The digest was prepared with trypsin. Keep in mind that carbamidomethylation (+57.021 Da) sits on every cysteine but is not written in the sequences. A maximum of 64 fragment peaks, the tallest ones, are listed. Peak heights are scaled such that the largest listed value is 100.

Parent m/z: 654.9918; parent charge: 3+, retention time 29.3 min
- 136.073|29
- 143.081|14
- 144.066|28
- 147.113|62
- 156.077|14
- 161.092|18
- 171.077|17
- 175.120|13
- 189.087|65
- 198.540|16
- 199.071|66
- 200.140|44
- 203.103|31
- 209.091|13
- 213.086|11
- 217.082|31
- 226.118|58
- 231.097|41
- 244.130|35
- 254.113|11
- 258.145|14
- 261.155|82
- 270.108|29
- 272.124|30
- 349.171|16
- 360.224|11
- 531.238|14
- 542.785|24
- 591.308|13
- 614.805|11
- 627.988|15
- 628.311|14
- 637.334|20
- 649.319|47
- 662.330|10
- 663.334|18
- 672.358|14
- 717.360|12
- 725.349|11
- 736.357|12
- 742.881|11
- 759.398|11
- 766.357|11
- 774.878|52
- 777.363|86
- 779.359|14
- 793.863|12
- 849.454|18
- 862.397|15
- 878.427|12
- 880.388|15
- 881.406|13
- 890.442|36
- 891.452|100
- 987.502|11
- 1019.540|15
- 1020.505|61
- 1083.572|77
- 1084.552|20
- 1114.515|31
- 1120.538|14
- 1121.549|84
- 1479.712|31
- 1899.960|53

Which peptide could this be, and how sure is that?
DTAKDTFTPHLM(ox)TQVNK [99%]

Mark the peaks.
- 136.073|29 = ?
- 143.081|14 = ?
- 144.066|28 = ?
- 147.113|62 = y1
- 156.077|14 = ?
- 161.092|18 = ?
- 171.077|17 = ?
- 175.120|13 = ?
- 189.087|65 = a2
- 198.540|16 = ?
- 199.071|66 = b2-H2O
- 200.140|44 = ?
- 203.103|31 = ?
- 209.091|13 = ?
- 213.086|11 = ?
- 217.082|31 = b2
- 226.118|58 = ?
- 231.097|41 = ?
- 244.130|35 = y2-NH3
- 254.113|11 = ?
- 258.145|14 = ?
- 261.155|82 = y2
- 270.108|29 = b3-H2O
- 272.124|30 = ?
- 349.171|16 = ?
- 360.224|11 = y3
- 531.238|14 = b5
- 542.785|24 = ?
- 591.308|13 = ?
- 614.805|11 = ?
- 627.988|15 = ?
- 628.311|14 = ?
- 637.334|20 = ?
- 649.319|47 = precursor-NH3^3+
- 662.330|10 = ?
- 663.334|18 = ?
- 672.358|14 = ?
- 717.360|12 = ?
- 725.349|11 = ?
- 736.357|12 = y6
- 742.881|11 = ?
- 759.398|11 = ?
- 766.357|11 = ?
- 774.878|52 = ?
- 777.363|86 = ?
- 779.359|14 = b7
- 793.863|12 = b14-NH3^2+
- 849.454|18 = y7
- 862.397|15 = b8-H2O
- 878.427|12 = ?
- 880.388|15 = ?
- 881.406|13 = ?
- 890.442|36 = ?
- 891.452|100 = ?
- 987.502|11 = ?
- 1019.540|15 = ?
- 1020.505|61 = ?
- 1083.572|77 = y9
- 1084.552|20 = ?
- 1114.515|31 = b10
- 1120.538|14 = ?
- 1121.549|84 = ?
- 1479.712|31 = ?
- 1899.960|53 = ?

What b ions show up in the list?
b2, b5, b7 and b10.

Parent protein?
Minor extracellular protease vpr (SMACR_06677, A0A8S8ZWB8), residues 120 to 136.

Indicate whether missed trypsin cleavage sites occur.
Missed sites: 1, after K4.

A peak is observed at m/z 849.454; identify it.
m/z 849.454 corresponds to y7, i.e. the last 7 residues (LMTQVNK), charge 1+.